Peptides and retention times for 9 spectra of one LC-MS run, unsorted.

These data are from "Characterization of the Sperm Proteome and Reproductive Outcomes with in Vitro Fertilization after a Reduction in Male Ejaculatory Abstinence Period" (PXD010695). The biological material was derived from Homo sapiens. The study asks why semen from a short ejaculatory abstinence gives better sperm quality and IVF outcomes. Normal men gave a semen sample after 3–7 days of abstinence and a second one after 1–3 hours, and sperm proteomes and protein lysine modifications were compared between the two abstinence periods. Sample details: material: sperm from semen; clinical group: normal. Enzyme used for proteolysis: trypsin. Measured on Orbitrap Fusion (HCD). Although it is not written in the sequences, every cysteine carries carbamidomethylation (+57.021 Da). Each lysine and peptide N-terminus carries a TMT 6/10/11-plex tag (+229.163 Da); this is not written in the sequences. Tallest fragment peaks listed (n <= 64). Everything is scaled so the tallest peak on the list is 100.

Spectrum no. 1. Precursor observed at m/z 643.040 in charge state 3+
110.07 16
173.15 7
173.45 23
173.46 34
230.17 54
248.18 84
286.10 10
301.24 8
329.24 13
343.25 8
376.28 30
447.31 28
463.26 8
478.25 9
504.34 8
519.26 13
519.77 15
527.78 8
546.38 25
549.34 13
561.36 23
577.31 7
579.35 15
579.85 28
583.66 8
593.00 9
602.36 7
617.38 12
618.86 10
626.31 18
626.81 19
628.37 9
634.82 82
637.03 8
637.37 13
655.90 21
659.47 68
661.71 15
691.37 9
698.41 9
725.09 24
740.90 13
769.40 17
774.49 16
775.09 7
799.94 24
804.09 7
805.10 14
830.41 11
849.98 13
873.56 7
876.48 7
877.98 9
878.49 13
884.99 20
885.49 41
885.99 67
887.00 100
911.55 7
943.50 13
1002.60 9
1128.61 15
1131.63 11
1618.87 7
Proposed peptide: VTSHDREVDIVAK
Est. probability: 0.99
Peak identities:
* 110.07 = imm. H
* 230.17 = tag ion
* 301.24 = a1
* 329.24 = b1
* 376.28 = y1
* 447.31 = y2
* 463.26 = b6(2+)
* 519.26 = b7-NH3(2+)
* 519.77 = b7-NH3(2+) M+1
* 527.78 = b7(2+)
* 546.38 = y3
* 577.31 = b8(2+)
* 579.85 = y8(2+)
* 626.31 = b9-NH3(2+)
* 626.81 = b9-NH3(2+) M+1
* 634.82 = b9(2+)
* 637.03 = precursor-H2O(3+)
* 637.37 = y9(2+)
* 659.47 = y4
* 691.37 = b10(2+)
* 740.90 = b11(2+)
* 769.40 = b5
* 774.49 = y5
* 799.94 = y12(2+)
* 873.56 = y6
* 1002.60 = y7
Elution time: 16.5 minutes

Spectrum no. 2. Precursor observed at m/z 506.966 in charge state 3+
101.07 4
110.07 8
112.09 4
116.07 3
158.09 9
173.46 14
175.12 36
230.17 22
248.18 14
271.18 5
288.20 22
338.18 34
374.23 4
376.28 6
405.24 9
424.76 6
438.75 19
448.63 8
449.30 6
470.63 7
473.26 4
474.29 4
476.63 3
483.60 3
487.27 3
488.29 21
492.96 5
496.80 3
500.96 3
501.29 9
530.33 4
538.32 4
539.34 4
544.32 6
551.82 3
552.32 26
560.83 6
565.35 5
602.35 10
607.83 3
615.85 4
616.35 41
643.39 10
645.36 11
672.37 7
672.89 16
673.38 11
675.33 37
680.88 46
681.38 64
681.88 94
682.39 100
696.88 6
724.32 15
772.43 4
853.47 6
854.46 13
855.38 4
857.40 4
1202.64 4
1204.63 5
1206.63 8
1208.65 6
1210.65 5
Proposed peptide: CKEVQQIR
Est. probability: 0.99
Peak identities:
* 101.07 = imm. Q
* 112.09 = imm. R-NH3
* 158.09 = y1-NH3
* 175.12 = y1
* 230.17 = tag ion
* 271.18 = y2-NH3
* 288.20 = y2
* 374.23 = b2(2+)
* 438.75 = b3(2+)
* 488.29 = b4(2+)
* 500.96 = precursor-H2O(3+)
* 501.29 = precursor-NH3(3+)
* 544.32 = y4
* 552.32 = b5(2+)
* 565.35 = y7(2+)
* 607.83 = b6-NH3(2+)
* 616.35 = b6(2+)
* 643.39 = y5
* 672.89 = b7(2+)
* 772.43 = y6
Elution time: 13.3 minutes

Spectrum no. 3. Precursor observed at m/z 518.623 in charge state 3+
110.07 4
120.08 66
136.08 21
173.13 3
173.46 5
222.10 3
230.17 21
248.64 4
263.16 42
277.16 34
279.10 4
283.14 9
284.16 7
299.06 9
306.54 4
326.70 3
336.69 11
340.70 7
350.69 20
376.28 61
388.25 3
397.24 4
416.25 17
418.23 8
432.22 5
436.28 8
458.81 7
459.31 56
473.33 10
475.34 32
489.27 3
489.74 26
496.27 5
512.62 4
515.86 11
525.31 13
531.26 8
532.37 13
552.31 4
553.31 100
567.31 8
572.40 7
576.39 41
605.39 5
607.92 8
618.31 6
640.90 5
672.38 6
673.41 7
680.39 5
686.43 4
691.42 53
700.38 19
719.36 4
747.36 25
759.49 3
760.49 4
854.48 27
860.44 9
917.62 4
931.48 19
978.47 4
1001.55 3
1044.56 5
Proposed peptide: WHFYDTVK
Est. probability: 0.99
Peak identities:
* 110.07 = imm. H
* 120.08 = imm. F
* 136.08 = imm. Y
* 230.17 = tag ion
* 277.16 = b2(2+)
* 279.10 = int YD
* 350.69 = b3(2+)
* 376.28 = y1
* 388.25 = a1
* 416.25 = b1
* 432.22 = b4(2+)
* 475.34 = y2
* 489.74 = b5(2+)
* 512.62 = precursor-H2O(3+)
* 525.31 = a2
* 531.26 = b6-H2O(2+)
* 553.31 = b2
* 576.39 = y3
* 672.38 = a3
* 673.41 = y4-H2O
* 691.42 = y4
* 700.38 = b3
* 854.48 = y5
* 978.47 = b5
* 1001.55 = y6
Apparently also in the isolation window: VCEEIAIIPSKK, charge 4, m/z 519.32; its peaks: b2 489.27, b4 747.36, b5 860.44, y4 917.62, b6 931.48, b7 1044.56
Elution time: 25.0 minutes

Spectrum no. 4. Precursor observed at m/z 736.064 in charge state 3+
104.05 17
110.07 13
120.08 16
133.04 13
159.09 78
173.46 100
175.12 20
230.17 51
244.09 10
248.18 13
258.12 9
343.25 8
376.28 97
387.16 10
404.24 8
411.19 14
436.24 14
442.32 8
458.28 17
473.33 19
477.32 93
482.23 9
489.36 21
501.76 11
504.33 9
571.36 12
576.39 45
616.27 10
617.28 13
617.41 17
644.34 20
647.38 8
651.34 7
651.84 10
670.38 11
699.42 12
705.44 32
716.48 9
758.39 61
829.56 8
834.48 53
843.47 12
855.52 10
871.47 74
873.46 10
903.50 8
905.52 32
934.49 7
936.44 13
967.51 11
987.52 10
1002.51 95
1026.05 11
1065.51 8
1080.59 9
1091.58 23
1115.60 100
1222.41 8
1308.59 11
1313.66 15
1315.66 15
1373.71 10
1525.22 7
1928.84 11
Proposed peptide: LEGDNIMIWAEEVTK
Est. probability: 0.99
Peak identities:
* 104.05 = imm. M
* 159.09 = imm. W
* 230.17 = tag ion
* 258.12 = int WA
* 343.25 = b1
* 376.28 = y1
* 387.16 = int WAE
* 477.32 = y2
* 576.39 = y3
* 644.34 = b4
* 705.44 = y4
* 758.39 = b5
* 834.48 = y5
* 843.47 = a6
* 871.47 = b6
* 905.52 = y6
* 1002.51 = b7
* 1115.60 = b8
Elution time: 36.1 minutes

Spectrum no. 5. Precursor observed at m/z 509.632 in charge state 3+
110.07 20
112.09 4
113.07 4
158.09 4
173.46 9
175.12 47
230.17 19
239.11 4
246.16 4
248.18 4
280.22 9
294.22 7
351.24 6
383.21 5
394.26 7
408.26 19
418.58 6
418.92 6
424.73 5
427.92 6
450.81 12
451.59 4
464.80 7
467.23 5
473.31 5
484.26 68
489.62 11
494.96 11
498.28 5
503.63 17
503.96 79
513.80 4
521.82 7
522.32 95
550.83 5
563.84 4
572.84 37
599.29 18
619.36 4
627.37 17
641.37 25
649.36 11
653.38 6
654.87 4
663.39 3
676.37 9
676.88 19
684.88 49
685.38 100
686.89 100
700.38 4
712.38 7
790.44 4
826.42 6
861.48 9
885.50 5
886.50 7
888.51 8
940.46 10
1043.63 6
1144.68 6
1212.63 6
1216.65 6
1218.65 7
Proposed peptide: KNNIDTHAR
Est. probability: 0.99
Peak identities:
* 110.07 = imm. H
* 112.09 = imm. R-NH3
* 158.09 = y1-NH3
* 175.12 = y1
* 230.17 = tag ion
* 239.11 = int TH
* 246.16 = y2
* 294.22 = b1(2+)
* 351.24 = b2(2+)
* 383.21 = y3
* 408.26 = b3(2+)
* 464.80 = b4(2+)
* 467.23 = y4-NH3
* 484.26 = y4
* 503.63 = precursor-H2O(3+)
* 503.96 = precursor-NH3(3+)
* 513.80 = b5-NH3(2+)
* 522.32 = b5(2+)
* 563.84 = b6-H2O(2+)
* 572.84 = b6(2+)
* 599.29 = y5
* 641.37 = b7(2+)
* 676.88 = b8(2+)
* 712.38 = y6
* 826.42 = y7
* 940.46 = y8
* 1043.63 = b5
* 1144.68 = b6
Elution time: 9.6 minutes

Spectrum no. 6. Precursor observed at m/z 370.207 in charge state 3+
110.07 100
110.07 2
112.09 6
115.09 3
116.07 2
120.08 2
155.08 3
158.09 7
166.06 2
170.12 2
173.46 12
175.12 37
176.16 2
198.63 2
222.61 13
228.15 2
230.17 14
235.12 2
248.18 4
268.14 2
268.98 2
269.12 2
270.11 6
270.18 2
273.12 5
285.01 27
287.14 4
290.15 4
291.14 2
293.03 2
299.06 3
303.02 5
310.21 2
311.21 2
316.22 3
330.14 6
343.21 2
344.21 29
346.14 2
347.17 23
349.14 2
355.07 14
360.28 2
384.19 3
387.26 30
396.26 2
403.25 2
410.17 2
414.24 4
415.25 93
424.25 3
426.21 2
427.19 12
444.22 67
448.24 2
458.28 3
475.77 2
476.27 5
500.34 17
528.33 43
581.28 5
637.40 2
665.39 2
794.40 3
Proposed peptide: NAIHPGDR
Est. probability: 0.99
Peak identities:
* 110.07 = imm. H
* 112.09 = imm. R-NH3
* 155.08 = int PG
* 158.09 = y1-NH3
* 175.12 = y1
* 222.61 = y4(2+)
* 230.17 = tag ion
* 235.12 = int HP
* 270.11 = int PGD
* 273.12 = y2-NH3
* 290.15 = y2
* 291.14 = y5(2+)
* 316.22 = a1
* 330.14 = y3-NH3
* 344.21 = b1
* 347.17 = y3
* 387.26 = a2
* 415.25 = b2
* 426.21 = y4-H2O
* 427.19 = y4-NH3
* 444.22 = y4
* 500.34 = a3
* 528.33 = b3
* 581.28 = y5
* 637.40 = a4
* 665.39 = b4
Elution time: 8.8 minutes

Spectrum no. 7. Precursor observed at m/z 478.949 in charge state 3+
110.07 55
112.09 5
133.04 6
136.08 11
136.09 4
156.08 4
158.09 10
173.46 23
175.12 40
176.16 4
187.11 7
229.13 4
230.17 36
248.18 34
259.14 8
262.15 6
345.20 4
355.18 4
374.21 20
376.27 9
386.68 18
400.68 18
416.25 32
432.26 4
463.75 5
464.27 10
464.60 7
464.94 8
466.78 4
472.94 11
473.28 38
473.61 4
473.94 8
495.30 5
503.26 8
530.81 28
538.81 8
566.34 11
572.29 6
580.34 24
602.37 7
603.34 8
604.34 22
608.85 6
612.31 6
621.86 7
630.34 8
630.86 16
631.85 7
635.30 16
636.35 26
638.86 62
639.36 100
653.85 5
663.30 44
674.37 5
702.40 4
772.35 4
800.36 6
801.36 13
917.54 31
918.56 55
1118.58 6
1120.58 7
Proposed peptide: EKDTAGVTR
Est. probability: 0.99
Peak identities:
* 112.09 = imm. R-NH3
* 158.09 = y1-NH3
* 175.12 = y1
* 230.17 = tag ion
* 259.14 = y2-NH3
* 416.25 = b3(2+)
* 432.26 = y4
* 466.78 = b4(2+)
* 472.94 = precursor-H2O(3+)
* 530.81 = b6(2+)
* 538.81 = y8(2+)
* 580.34 = b7(2+)
* 604.34 = y6
* 621.86 = b8-H2O(2+)
* 630.86 = b8(2+)
Elution time: 10.8 minutes

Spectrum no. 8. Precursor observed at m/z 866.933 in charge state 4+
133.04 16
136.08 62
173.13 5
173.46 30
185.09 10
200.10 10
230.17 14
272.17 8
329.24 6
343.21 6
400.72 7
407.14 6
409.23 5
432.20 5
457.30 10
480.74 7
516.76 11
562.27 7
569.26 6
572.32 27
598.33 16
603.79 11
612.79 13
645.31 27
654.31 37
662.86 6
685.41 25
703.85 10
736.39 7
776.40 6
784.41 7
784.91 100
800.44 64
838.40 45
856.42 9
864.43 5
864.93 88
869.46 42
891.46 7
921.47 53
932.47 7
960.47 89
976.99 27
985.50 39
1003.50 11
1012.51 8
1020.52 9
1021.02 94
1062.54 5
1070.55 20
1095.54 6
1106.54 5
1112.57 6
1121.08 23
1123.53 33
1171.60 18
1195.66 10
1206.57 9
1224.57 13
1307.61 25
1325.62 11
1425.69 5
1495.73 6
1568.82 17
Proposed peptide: VQDLDCYTTVAQLCPFEKPATHCPR
Est. probability: 0.99
Peak identities:
* 133.04 = imm. C(cam)
* 136.08 = imm. Y
* 200.10 = int AQ
* 230.17 = tag ion
* 272.17 = y2
* 329.24 = b1
* 432.20 = y3
* 457.30 = b2
* 569.26 = y4
* 572.32 = b3
* 598.33 = y8(2+)
* 662.86 = y9(2+)
* 685.41 = b4
* 736.39 = y10(2+)
* 776.40 = y11-NH3(2+)
* 784.91 = y11(2+)
* 800.44 = b5
* 838.40 = y7
* 856.42 = y12-NH3(2+)
* 864.93 = y12(2+)
* 921.47 = y13(2+)
* 932.47 = a6
* 960.47 = b6
* 976.99 = y14-NH3(2+)
* 985.50 = y14(2+)
* 1012.51 = y15-NH3(2+)
* 1021.02 = y15(2+)
* 1070.55 = y16(2+)
* 1095.54 = a7
* 1112.57 = y17-NH3(2+)
* 1121.08 = y17(2+)
* 1123.53 = b7
* 1171.60 = y18(2+)
* 1195.66 = y8
* 1206.57 = b8-H2O
* 1224.57 = b8
* 1307.61 = b9-H2O
* 1325.62 = b9
* 1495.73 = b11
* 1568.82 = y11
Elution time: 27.6 minutes

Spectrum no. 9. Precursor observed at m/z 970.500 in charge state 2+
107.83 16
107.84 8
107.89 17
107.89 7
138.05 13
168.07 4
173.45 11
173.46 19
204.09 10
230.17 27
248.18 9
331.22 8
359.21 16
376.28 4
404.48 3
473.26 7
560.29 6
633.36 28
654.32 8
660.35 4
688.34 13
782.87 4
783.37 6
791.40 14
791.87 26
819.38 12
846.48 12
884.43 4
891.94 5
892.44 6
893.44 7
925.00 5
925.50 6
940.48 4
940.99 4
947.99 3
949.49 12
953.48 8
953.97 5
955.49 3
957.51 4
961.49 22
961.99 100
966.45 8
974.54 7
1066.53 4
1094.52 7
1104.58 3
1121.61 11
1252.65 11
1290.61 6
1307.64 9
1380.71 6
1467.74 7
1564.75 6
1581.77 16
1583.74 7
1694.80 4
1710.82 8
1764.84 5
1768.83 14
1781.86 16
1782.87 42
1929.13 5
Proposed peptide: ENSQMFQGRPCK
Est. probability: 0.99
Peak identities:
* 230.17 = tag ion
* 331.22 = a1
* 359.21 = b1
* 376.28 = y1
* 473.26 = b2
* 560.29 = b3
* 633.36 = y3
* 654.32 = b9(2+)
* 660.35 = a4
* 688.34 = b4
* 782.87 = b11(2+)
* 783.37 = b11(2+) M+1
* 791.40 = y11(2+)
* 819.38 = b5
* 846.48 = y5
* 957.51 = y6-NH3
* 961.49 = precursor-H2O(2+)
* 961.99 = precursor-NH3(2+)
* 966.45 = b6
* 974.54 = y6
* 1066.53 = a7
* 1094.52 = b7
* 1104.58 = y7-NH3
* 1121.61 = y7
* 1252.65 = y8
* 1290.61 = b9-NH3
* 1307.64 = b9
* 1380.71 = y9
* 1467.74 = y10
* 1581.77 = y11
Elution time: 16.4 minutes